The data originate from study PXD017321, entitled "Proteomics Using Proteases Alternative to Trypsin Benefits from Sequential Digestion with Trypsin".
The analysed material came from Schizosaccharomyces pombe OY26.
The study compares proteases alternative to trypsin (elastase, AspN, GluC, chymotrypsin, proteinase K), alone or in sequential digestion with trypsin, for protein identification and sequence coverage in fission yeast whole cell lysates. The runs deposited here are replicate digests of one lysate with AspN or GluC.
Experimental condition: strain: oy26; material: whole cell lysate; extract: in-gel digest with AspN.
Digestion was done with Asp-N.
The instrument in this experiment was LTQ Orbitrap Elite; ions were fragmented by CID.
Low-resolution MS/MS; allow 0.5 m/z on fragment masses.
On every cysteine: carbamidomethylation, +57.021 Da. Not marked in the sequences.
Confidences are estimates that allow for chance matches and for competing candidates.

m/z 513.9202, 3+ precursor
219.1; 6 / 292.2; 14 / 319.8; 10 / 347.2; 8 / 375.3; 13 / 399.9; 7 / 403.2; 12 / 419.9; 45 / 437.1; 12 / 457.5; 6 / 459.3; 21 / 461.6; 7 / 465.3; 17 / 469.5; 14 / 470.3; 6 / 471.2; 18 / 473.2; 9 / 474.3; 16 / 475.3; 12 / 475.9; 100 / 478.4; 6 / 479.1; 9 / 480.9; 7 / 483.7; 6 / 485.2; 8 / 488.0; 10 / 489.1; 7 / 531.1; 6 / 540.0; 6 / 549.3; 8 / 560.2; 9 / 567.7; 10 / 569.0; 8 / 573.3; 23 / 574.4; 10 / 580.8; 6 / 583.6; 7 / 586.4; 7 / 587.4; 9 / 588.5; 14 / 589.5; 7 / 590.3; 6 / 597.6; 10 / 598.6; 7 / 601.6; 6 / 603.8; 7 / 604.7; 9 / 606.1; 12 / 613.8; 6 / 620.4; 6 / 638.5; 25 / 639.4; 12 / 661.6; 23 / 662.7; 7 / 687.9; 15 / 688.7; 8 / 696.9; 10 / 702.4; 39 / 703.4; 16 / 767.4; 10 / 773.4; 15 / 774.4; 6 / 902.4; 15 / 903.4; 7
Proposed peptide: DRMVAEAEKYKAE
Assignment confidence: firm, 98%
Alternatives: -
Modified residues: none | Formula: C65H106N18O23S | Theoretical neutral mass: 1538.7399 Da | Intensity explained: 56% | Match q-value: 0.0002 | Protein match: Probable heat shock protein ssa2 (ssa2, O59855) | Location: 514-526 | Protein's organism: Schizosaccharomyces pombe | Measured neutral mass: 1538.739 Da | Residues the ladder does not order: R2-M3, V4-A5, K9-Y10
Marked peaks:
mz,ion
475.9,y12(3+)
419.9,y7(2+)
702.4,b6
638.5,y5
573.3,b5
661.6,b11(2+)
703.4,b6 iso1
474.3,a4
687.9,b12-H2O(2+)
902.4,b8
773.4,b7
588.5,b10-H2O(2+)
639.4,y5 iso1
403.2,b3
574.4,b5 iso1
319.8,y5(2+)
597.6,b10(2+)
696.9,b12(2+)
767.4,y6
347.2,y3
485.2,b4-NH3
903.4,b8 iso1
219.1,y2
620.4,y5-H2O
774.4,b7 iso1